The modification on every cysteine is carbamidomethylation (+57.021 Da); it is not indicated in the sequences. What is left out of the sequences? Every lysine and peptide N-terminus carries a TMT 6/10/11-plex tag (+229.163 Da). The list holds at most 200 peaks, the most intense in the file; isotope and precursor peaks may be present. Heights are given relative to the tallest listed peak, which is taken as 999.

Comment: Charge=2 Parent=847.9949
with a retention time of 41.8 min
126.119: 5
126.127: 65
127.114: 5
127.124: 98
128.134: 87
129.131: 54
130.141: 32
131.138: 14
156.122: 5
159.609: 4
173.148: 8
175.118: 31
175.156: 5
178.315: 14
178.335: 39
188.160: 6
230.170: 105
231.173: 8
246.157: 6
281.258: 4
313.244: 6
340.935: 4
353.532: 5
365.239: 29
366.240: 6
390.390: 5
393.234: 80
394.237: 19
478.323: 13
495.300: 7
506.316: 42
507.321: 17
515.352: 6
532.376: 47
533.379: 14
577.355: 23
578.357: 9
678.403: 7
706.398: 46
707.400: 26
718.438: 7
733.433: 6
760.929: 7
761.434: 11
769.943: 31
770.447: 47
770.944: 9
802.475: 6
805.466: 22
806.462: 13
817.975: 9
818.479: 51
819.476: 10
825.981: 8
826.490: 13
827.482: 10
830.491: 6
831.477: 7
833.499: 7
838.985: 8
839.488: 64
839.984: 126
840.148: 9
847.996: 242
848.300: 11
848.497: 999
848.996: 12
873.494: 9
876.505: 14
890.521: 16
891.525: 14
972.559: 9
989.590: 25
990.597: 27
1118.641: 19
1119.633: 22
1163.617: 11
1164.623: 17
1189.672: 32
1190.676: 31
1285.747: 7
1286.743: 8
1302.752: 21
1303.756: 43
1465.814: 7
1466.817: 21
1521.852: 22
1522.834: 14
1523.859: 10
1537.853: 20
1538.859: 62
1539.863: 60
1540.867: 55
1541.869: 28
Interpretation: YLAEVATGEKR - 0.99
Elemental formula: C70[13C]8H129N17[15N]2O22
Calculated monoisotopic mass: 1693.9769 Da
Precursor mass error: -1.0 ppm
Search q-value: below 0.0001
Protein: 14-3-3 protein gamma (YWHAG, P61981)
Protein positions: 133-143
Species: Homo sapiens
Observed mass: 1693.975 Da
Matched peaks:
  175.118 y1
  532.376 y2
  718.438 y4
  890.521 y6
  989.590 y7
  495.300 y7^2
  1118.641 y8
  1189.672 y9
  1302.752 y10
  393.234 b1
  506.316 b2
  577.355 b3
  706.398 b4
  805.466 b5
  876.505 b6
  1163.617 b9
  760.929 b10^2
  515.352 y2-NH3
  873.494 y6-NH3
  972.559 y7-NH3
  1285.747 y10-NH3
  365.239 a1
  478.323 a2
  678.403 a4
  838.985 precursor-H2O^2
  839.488 precursor-NH3^2
  847.996 precursor^2
  230.170 tag ion
  126.119 tag reporter
  126.127 tag reporter
  127.124 tag reporter
  128.134 tag reporter
  129.131 tag reporter
  130.141 tag reporter
  131.138 tag reporter
  231.173 tag ion 13C
  366.240 a1 13C
  394.237 b1 13C
  507.321 b2 13C
  533.379 y2 13C
  578.357 b3 13C
  707.400 b4 13C
  761.434 b10^2 13C
  806.462 b5 13C
  839.984 precursor-NH3^2 13C
  891.525 y6 13C
  990.597 y7 13C
  1190.676 y9 13C
  1286.743 y10-NH3 13C

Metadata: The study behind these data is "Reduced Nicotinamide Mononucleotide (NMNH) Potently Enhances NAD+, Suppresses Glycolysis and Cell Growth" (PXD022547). The sample analysed here came from Homo sapiens. The study tests whether reduced nicotinamide mononucleotide (NMNH) raises NAD+ and NADH more strongly than NMN and how it affects glycolysis, the TCA cycle and cell growth. Proteomics of human cultured cells treated with NMNH or control used TMT sixplex labelling, so each run holds a mix of conditions, apparently split into HPLC fractions. The enzyme used for digestion was trypsin. How were the spectra acquired? On Orbitrap Fusion Lumos, using HCD.